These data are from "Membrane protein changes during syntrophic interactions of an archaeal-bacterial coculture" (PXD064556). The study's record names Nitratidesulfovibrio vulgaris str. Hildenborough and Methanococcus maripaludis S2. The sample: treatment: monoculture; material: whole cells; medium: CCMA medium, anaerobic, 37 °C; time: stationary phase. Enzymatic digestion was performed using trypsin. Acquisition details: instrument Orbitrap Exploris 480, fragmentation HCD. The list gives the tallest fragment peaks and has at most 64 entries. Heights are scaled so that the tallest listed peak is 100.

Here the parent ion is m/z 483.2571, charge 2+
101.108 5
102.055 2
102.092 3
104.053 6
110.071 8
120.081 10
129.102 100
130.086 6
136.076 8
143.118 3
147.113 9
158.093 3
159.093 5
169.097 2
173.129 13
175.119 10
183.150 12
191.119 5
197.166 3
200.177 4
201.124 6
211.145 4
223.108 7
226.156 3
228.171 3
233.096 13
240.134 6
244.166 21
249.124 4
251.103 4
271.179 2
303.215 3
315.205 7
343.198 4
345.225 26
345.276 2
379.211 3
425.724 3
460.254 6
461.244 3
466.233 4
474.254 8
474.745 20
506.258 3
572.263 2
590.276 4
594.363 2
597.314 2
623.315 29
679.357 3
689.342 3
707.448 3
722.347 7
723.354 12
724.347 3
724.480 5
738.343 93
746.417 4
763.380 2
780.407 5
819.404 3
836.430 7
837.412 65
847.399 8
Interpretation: KVDYDGLR - 99%
Modifications: none
Formula: C42H68N12O14
Theoretical neutral mass: 964.4978 Da
Matched intensity: 47%
Bonds covered: 6 of 7
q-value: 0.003
Species: Methanococcus maripaludis
Peak identities:
mz,ion
101.11,a1
136.08,Imm-Y
158.09,y1-NH3
175.12,y1
200.18,a2
211.15,b2-NH3
228.17,b2
271.18,y2-NH3
315.21,a3
343.20,b3
345.23,y3
460.25,y4
474.25,precursor-H2O(2+)
474.75,precursor-NH3(2+)
506.26,b4
623.32,y5
738.34,y6
819.40,y7-H2O
837.41,y7